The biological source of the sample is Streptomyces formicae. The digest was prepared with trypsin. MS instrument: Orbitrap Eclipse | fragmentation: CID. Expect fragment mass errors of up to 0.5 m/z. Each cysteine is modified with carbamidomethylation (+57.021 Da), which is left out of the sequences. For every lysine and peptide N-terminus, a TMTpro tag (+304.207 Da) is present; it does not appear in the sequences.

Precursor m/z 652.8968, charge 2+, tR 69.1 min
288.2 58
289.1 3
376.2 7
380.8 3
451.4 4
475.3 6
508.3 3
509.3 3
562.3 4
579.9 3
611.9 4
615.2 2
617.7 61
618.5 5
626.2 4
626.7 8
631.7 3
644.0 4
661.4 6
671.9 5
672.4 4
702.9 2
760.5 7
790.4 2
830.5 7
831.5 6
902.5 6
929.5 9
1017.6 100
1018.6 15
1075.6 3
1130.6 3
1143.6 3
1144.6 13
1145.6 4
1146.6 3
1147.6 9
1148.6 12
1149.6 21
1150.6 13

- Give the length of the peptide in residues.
  The peptide is 10 residues long.

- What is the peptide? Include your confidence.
  AVSVVAADLR (0.99)

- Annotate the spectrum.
  288.2 y2, 376.2 b1, 475.3 b2, 562.3 b3, 644.0 precursor-H2O 2+, 661.4 b4, 760.5 b5, 830.5 y8, 831.5 b6, 902.5 b7, 929.5 y9, 1017.6 b8, 1018.6 b8 13C, 1130.6 b9

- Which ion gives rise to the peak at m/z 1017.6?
  m/z 1017.6 is due to b8, that is, the first 8 residues (AVSVVAAD), charge 1+.

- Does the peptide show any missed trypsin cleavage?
  None present.

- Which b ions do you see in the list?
  b1, b2, b3, b4, b5, b6, b7, b8 and b9.

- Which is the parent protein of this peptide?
  1,4-alpha-glucan branching enzyme GlgB (glgB, A0A291QGH9), residues 177 to 186.